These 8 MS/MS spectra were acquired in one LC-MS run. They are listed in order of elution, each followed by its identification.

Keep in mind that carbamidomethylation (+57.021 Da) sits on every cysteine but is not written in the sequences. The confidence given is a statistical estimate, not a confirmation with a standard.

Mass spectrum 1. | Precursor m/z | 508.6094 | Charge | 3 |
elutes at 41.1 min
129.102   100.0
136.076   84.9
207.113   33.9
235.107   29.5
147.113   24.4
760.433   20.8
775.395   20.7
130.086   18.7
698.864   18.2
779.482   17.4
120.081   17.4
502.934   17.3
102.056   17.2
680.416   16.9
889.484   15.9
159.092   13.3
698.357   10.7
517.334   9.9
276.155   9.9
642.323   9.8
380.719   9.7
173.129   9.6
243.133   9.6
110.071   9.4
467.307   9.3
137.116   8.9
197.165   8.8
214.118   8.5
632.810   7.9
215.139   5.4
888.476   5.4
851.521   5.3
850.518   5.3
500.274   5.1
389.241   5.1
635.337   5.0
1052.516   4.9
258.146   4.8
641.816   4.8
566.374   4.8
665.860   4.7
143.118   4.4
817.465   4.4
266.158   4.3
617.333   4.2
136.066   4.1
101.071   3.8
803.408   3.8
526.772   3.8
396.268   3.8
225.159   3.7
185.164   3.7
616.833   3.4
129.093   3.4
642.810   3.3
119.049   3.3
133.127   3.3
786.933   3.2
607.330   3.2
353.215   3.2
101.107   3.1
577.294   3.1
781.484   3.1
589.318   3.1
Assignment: KLETYEGWKLEK, 99%
Backbone bonds with an ion: 10 of 11; Neutral mass: 1522.806 Da
Peak annotations:
147.11: y_1
276.16: y_2
389.24: y_3
517.33: y_4
760.43: y_6
380.72: y_6++
889.48: y_7
526.77: y_8++
577.29: y_9++
641.82: y_10++
698.36: y_11++
635.34: b_5
129.10: y_1-H2O
130.09: y_1-NH3
258.15: y_2-H2O
632.81: y_10-H2O++
225.16: b_2-NH3
353.22: b_3-H2O
617.33: b_5-H2O
101.11: a_1
502.93: prec-NH3+++
102.06: Imm-E
136.08: Imm-Y
159.09: Imm-W

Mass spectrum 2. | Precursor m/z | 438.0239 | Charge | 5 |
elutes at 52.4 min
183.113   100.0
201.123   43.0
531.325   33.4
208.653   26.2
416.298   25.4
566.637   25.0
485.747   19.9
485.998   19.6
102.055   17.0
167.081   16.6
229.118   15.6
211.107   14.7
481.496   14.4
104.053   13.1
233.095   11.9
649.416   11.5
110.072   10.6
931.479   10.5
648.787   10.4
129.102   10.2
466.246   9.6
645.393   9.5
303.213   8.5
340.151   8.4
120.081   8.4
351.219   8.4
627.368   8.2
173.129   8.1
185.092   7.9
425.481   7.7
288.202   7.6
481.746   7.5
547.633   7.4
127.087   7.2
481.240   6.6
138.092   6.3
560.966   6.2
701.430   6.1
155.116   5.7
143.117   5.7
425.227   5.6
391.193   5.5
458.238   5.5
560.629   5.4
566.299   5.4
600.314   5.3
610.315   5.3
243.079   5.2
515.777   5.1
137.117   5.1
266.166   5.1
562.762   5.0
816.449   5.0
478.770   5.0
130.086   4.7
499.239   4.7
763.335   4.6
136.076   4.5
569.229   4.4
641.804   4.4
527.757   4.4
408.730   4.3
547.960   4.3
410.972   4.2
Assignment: EVEMGPFKHTVDDGLDIRK, 99%
Backbone bonds with an ion: 12 of 18; Neutral mass: 2185.083 Da
Peak annotations:
303.21: y_2
416.30: y_3
208.65: y_3++
531.33: y_4
266.17: y_4++
701.43: y_6
351.22: y_6++
816.45: y_7
408.73: y_7++
931.48: y_8
466.25: y_8++
515.78: y_9++
566.30: y_10++
547.63: y_14+++
566.64: y_15+++
610.32: y_16+++
229.12: b_2
129.10: y_1-H2O
130.09: y_1-NH3
211.11: b_2-H2O
340.15: b_3-H2O
763.34: b_14-NH3++
102.06: a_1
201.12: a_2
104.05: Imm-M
110.07: Imm-H
120.08: Imm-F

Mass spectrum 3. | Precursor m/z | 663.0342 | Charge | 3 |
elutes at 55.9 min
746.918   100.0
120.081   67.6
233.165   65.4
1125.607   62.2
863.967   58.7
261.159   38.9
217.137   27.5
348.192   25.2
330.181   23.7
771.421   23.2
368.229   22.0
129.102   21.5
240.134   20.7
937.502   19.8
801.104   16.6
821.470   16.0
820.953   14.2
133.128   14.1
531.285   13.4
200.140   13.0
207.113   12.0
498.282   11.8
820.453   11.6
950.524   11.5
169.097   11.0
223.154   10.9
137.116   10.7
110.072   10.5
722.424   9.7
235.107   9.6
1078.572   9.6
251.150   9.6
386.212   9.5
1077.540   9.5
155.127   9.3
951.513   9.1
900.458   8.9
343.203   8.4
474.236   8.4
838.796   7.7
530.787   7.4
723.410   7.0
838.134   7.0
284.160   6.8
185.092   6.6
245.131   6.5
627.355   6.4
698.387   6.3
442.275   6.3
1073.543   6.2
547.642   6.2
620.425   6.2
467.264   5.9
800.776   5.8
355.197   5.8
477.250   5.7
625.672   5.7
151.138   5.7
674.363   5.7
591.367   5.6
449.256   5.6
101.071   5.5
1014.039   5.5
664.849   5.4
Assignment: LFSFPAAKPKEPTMVAPR, 99%
Backbone bonds with an ion: 11 of 17; Neutral mass: 1986.081 Da
Peak annotations:
442.28: y_4
674.36: y_6
771.42: y_7
386.21: y_7++
900.46: y_8
1125.61: y_10
627.36: y_11++
698.39: y_13++
746.92: y_14++
820.45: y_15++
863.97: y_16++
937.50: y_17++
261.16: b_2
348.19: b_3
330.18: b_3-H2O
477.25: b_4-H2O
233.17: a_2
169.10: internal-PA
200.14: internal-AK
207.11: internal-FS-CO
235.11: internal-FS
240.13: internal-PAA
355.20: internal-PKE
368.23: internal-PAAK
120.08: Imm-F
820.95: y_15++ M+1

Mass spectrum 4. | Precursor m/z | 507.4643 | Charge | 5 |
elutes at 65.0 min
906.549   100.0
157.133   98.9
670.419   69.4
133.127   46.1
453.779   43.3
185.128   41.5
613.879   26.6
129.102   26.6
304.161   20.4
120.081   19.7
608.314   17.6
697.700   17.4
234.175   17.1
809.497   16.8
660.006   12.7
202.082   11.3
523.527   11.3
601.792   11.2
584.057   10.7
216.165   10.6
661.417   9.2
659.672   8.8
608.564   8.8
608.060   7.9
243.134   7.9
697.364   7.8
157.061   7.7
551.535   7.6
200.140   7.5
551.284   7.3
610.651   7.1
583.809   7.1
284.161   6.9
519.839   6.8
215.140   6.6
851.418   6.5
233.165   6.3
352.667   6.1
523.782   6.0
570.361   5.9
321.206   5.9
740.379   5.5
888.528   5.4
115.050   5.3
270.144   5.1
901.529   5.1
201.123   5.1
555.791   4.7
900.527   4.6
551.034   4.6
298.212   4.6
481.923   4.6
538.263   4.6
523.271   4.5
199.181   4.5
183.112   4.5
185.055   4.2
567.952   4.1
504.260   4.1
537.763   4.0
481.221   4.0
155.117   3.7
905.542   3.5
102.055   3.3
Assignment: SNLELFKEELKQIQEERDER, 90%
Backbone bonds with an ion: 11 of 19; Neutral mass: 2532.285 Da
Peak annotations:
304.16: y_2
352.67: y_5++
481.22: y_7++
537.76: y_8++
601.79: y_9++
481.92: y_11+++
851.42: y_13++
567.95: y_13+++
659.67: y_15+++
697.36: y_16+++
740.38: y_17+++
202.08: b_2
185.06: b_2-NH3
102.06: Imm-E
120.08: Imm-F
538.26: y_8++ M+1
660.01: y_15+++ M+1
697.70: y_16+++ M+1

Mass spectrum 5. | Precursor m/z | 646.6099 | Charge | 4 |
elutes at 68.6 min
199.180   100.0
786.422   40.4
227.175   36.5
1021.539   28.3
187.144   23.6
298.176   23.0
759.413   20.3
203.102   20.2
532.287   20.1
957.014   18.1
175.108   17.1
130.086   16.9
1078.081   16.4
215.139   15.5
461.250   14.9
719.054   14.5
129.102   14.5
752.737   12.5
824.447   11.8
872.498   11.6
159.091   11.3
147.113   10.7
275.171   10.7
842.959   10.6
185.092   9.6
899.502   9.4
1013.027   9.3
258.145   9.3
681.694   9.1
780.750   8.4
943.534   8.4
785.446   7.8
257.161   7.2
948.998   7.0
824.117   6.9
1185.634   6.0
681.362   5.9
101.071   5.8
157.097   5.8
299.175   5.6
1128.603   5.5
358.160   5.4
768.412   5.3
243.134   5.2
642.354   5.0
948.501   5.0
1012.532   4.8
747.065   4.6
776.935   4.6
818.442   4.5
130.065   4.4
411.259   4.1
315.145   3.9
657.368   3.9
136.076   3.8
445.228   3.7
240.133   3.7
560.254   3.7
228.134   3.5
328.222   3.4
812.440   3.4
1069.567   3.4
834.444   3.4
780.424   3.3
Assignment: ILTTIEDLDQKKNQALNIAWQK, 99%
Backbone bonds with an ion: 18 of 21; Neutral mass: 2582.410 Da
Peak annotations:
147.11: y_1
275.17: y_2
461.25: y_3
532.29: y_4
759.41: y_6
872.50: y_7
943.53: y_8
1185.63: y_10
657.37: y_11++
785.45: y_13++
842.96: y_14++
957.01: y_16++
1021.54: y_17++
681.36: y_17+++
1078.08: y_18++
719.05: y_18+++
1128.60: y_19++
752.74: y_19+++
824.12: y_21+++
227.18: b_2
328.22: b_3
786.42: b_7
899.50: b_8
129.10: y_1-H2O
130.09: y_1-NH3
257.16: y_2-H2O
258.15: y_2-NH3
776.94: y_13-NH3++
834.44: y_14-NH3++
948.50: y_16-NH3++
1012.53: y_17-H2O++
1013.03: y_17-NH3++
1069.57: y_18-NH3++
411.26: b_4-H2O
768.41: b_7-H2O
199.18: a_2
642.35: prec-NH3++++
175.11: internal-TT-CO
185.09: internal-TT-H2O
187.14: internal-LT-CO
203.10: internal-TT
215.14: internal-LT
228.13: internal-LN
243.13: internal-IE
315.15: internal-WQ
358.16: internal-IED
445.23: internal-TTIE
101.07: Imm-Q
159.09: Imm-W
681.69: y_17+++ M+1
824.45: y_21+++ M+1
949.00: y_16-NH3++ M+1

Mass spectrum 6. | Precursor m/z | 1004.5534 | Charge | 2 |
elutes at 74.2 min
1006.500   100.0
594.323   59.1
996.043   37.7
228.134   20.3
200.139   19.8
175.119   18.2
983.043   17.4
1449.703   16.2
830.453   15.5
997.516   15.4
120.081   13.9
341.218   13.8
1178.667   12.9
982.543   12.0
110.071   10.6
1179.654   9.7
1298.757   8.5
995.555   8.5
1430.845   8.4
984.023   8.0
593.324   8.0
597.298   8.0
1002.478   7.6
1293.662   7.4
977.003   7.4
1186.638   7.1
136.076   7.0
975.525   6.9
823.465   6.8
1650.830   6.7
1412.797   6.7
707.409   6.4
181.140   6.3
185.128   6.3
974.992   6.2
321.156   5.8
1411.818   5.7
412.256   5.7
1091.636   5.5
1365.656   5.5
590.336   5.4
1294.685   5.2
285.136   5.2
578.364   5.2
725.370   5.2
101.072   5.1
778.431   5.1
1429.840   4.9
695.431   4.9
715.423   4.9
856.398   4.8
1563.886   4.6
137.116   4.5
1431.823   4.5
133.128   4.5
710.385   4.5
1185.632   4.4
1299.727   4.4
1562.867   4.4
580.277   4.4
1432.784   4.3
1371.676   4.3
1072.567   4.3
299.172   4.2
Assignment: NILAFRDQNILLGTTYR, 99%
Backbone bonds with an ion: 10 of 16; Neutral mass: 2007.092 Da
Peak annotations:
175.12: y_1
597.30: y_5
710.39: y_6
823.47: y_7
1178.67: y_10
1293.66: y_11
228.13: b_2
341.22: b_3
412.26: b_4
715.42: b_6
830.45: b_7
1072.57: b_9
1185.63: b_10
593.32: b_10++
1411.82: b_12
321.16: y_2-NH3
580.28: y_5-NH3
200.14: a_2
995.56: prec-H2O++
996.04: prec-NH3++
101.07: Imm-Q
120.08: Imm-F
136.08: Imm-Y

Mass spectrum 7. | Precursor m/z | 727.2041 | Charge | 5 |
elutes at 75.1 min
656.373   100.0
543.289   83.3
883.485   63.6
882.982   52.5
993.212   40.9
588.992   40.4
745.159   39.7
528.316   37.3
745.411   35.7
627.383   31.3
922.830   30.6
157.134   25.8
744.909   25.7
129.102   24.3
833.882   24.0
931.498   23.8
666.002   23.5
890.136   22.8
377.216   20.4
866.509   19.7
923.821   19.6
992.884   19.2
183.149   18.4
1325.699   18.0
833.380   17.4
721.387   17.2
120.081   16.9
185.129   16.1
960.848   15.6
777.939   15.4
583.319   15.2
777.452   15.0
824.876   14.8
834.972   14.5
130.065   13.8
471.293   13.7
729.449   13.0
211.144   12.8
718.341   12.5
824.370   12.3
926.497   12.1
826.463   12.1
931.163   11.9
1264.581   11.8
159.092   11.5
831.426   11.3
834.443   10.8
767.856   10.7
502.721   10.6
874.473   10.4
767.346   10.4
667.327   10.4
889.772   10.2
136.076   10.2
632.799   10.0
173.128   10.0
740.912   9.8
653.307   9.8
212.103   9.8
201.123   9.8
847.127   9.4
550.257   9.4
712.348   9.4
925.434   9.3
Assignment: RSLGEIPIVESEIKKEAGELKPEEEITVGPVQK, 90%
Backbone bonds with an ion: 9 of 32; Neutral mass: 3630.984 Da
Peak annotations:
471.29: y_4
528.32: y_5
627.38: y_6
1325.70: y_12
922.83: y_25+++
992.88: y_27+++
543.29: b_5
656.37: b_6
377.22: b_7++
866.51: b_8
931.16: b_25+++
129.10: y_1-H2O
931.50: b_25+++ M+1
993.21: y_27+++ M+1

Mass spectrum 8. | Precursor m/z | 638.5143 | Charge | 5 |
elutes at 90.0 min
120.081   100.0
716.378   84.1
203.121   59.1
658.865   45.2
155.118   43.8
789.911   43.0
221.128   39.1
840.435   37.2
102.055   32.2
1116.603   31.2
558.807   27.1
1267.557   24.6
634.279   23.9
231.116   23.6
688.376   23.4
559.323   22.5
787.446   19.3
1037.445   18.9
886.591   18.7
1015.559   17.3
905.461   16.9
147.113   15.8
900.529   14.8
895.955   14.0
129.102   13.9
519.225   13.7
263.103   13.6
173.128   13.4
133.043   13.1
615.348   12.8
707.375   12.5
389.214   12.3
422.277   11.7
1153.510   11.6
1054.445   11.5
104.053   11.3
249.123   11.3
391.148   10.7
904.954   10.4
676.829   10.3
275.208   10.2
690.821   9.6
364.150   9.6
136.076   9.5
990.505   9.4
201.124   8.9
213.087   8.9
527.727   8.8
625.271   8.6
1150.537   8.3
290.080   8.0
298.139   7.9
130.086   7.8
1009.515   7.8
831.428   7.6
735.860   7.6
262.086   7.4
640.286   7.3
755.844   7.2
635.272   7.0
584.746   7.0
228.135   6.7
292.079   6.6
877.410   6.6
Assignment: VMCEGGRYTVGGLETFDSLTDLVEHFKK, 99%
Backbone bonds with an ion: 19 of 27; Neutral mass: 3187.535 Da
Peak annotations:
147.11: y_1
275.21: y_2
422.28: y_3
688.38: y_5
787.45: y_6
900.53: y_7
1015.56: y_8
1116.60: y_9
558.81: y_9++
615.35: y_10++
658.87: y_11++
716.38: y_12++
789.91: y_13++
840.44: y_14++
904.95: y_15++
231.12: b_2
391.15: b_3
1054.45: b_9
527.73: b_9++
1153.51: b_10
1267.56: b_12
634.28: b_12++
690.82: b_13++
129.10: y_1-H2O
130.09: y_1-NH3
707.38: y_12-H2O++
831.43: y_14-H2O++
895.96: y_15-H2O++
1009.52: y_18-H2O++
625.27: b_12-H2O++
203.12: a_2
173.13: internal-TV-CO
201.12: internal-TV
221.13: internal-TF-CO
228.14: internal-GGL
249.12: internal-TF
262.09: internal-CE-CO
263.10: internal-FD
290.08: internal-CE
292.08: internal-MC
364.15: internal-TFD
102.06: Imm-E
104.05: Imm-M
120.08: Imm-F
133.04: Imm-C(cam)
136.08: Imm-Y
905.46: y_15++ M+1

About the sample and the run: The sample was taken from Homo sapiens. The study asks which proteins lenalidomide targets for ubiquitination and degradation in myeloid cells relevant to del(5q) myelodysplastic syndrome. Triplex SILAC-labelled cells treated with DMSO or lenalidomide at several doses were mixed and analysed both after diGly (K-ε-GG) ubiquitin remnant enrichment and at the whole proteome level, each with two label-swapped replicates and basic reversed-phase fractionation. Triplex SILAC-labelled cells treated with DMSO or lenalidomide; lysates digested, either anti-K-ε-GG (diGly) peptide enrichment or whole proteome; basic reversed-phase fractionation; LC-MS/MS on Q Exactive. Digestion of the proteins employed trypsin. Peptide fragmentation: HCD.